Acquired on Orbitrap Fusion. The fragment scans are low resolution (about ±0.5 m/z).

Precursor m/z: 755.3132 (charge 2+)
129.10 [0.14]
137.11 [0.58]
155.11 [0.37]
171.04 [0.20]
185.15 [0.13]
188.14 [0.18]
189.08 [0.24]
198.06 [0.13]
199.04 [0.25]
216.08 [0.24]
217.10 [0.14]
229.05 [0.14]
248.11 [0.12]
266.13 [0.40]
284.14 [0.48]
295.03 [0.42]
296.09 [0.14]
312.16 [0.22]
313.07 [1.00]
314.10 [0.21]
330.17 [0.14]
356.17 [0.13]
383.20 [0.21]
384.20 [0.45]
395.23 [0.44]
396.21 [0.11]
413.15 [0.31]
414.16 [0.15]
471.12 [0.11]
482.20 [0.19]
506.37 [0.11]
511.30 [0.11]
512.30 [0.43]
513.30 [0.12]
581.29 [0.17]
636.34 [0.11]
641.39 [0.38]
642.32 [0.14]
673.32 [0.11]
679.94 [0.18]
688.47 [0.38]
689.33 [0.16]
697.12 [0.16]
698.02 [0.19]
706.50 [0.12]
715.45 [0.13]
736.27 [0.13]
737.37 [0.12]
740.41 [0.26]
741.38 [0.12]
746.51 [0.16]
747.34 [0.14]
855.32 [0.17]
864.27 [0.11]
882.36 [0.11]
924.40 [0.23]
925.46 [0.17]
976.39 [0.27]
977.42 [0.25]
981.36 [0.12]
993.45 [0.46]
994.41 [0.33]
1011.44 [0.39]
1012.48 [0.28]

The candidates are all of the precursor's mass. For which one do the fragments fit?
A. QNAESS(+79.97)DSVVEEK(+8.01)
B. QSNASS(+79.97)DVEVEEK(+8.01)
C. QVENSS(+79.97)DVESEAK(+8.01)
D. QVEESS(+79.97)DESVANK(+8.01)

The peptide is QSNASS(+79.97)DVEVEEK(+8.01) (B). Matched ions (b and y): 7 for A, 10 for B, 3 for C and 5 for D.

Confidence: 90%
Alternatives: QSNAS(+79.97)SDVEVEEK(+8.01) (10%)
Peaks accounted for (top candidate): b3-NH3 = 313.07; y1-H2O = 137.11; y2 = 284.14; b4-NH3 = 384.20; y3-H2O = 395.23; y4 = 512.30; y2-H2O = 266.13; y9-H3PO4 = 1011.44; y5 = 641.39; y1 = 155.11; y3 = 413.15; y9-H3PO4 isotope = 1012.48; y6 = 740.41; b2-NH3 = 199.04; b2 = 216.08; y8-H3PO4 = 924.40; b3-H2O = 312.16; b4-H2O = 383.20; a2 = 188.14; y7 = 855.32; y8-H3PO4 isotope = 925.46; precursor-H2O++ = 746.51; y5 isotope = 642.32; b3 = 330.17; b2-H2O = 198.06; b9-NH3 = 981.36; y6 isotope = 741.38; y4 isotope = 513.30; precursor-H3PO4++ = 706.50; b5-NH3 = 471.12; y9-H3PO4++ = 506.37